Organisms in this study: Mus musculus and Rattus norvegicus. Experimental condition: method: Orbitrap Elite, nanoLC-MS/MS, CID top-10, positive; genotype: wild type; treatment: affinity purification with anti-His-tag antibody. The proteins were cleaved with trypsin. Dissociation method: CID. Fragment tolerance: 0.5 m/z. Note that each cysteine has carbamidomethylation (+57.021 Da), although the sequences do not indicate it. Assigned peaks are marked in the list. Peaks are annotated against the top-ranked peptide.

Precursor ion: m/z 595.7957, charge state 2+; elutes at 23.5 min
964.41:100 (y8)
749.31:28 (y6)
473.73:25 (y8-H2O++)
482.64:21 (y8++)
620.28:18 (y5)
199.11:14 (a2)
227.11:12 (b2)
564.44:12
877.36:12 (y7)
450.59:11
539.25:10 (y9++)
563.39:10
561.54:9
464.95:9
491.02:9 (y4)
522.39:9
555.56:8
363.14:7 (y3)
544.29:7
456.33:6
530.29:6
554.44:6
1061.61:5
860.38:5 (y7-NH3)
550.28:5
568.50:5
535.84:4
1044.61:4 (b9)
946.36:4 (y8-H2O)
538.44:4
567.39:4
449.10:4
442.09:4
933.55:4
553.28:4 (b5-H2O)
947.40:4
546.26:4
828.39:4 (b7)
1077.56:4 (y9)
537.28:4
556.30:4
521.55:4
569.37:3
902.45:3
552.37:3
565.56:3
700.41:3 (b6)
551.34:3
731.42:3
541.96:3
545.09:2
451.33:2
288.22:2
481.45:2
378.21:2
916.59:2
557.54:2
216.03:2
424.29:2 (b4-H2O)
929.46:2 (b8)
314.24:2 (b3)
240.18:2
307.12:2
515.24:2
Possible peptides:
* LLSQEEQTS(+27.99)K (confidence 80%)
* LLSQEEQT(+27.99)SK (confidence 10%)
Observed mass: 1189.577 Da